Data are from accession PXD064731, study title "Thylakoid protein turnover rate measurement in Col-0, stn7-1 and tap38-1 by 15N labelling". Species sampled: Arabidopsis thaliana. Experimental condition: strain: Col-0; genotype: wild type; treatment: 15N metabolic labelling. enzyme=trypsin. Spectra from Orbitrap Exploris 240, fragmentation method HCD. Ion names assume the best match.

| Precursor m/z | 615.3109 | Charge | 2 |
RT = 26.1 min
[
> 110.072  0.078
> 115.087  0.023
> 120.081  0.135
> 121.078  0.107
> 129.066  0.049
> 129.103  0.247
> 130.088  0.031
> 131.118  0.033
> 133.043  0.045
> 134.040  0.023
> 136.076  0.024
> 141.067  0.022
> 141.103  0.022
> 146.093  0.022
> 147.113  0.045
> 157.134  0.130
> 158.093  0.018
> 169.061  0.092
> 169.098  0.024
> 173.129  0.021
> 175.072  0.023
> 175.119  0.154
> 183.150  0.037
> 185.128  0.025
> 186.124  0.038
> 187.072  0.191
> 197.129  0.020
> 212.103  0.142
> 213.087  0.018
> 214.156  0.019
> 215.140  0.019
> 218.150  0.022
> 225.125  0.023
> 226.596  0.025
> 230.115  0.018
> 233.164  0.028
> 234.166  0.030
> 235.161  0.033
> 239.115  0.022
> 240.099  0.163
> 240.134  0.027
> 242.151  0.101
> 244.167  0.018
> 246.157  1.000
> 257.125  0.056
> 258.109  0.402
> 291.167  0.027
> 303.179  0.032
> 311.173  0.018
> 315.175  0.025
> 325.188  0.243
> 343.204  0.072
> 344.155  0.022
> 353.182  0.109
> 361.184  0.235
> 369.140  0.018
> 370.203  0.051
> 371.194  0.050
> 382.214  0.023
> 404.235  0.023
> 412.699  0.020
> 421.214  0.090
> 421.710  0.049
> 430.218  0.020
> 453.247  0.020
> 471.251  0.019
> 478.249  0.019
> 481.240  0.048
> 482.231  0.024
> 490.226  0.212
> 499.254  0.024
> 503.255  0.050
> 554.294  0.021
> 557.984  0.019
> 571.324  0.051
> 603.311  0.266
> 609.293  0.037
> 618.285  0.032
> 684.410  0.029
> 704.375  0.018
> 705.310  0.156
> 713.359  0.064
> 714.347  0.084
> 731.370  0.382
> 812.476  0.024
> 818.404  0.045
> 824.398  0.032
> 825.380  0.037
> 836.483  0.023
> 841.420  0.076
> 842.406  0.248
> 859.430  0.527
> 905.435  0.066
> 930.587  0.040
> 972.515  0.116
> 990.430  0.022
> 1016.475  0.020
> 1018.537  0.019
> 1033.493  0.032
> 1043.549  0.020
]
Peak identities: 175.119 (y1 +R), 246.157 (y2 +A), 361.184 (y3 +N[Deamidated]), 490.226 (y4 +E), 603.311 (y5 +L), 731.370 (y6 +Q), 859.430 (y7 +Q), 430.218 (y7^2+), 972.515 (y8 +I), 1043.549 (y9 +A), 187.072 (b2 +EG), 258.109 (b3 +A), 371.194 (b4 +I), 499.254 (b5 +Q), 158.093 (y1-NH3), 344.155 (y3-NH3), 713.359 (y6-H2O), 714.347 (y6-NH3), 841.420 (y7-H2O), 842.406 (y7-NH3), 421.214 (y7-H2O^2+), 478.249 (y8-NH3^2+), 169.061 (b2-H2O), 240.099 (b3-H2O), 353.182 (b4-H2O), 481.240 (b5-H2O), 482.231 (b5-NH3), 230.115 (a3), 129.066 (internal-GA), 157.134 (internal-AI-CO), 185.128 (internal-AI), 214.156 (internal-IQ-CO), 242.151 (internal-IQ), 257.125 (internal-QQ)
Match: EGAIQQLEN[Deamidated]AR (prob. 99%)
Modified residues: deamidation on N9
Chemical formula: C50H84N16O20
Explained intensity: 64%
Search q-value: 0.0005
Protein: ATP synthase subunit b, chloroplastic (atpF, P56759)
Protein positions: 72-82
Protein's organism: Arabidopsis thaliana
Observed mass: 1228.607 Da
Order taken from the database: E1-G2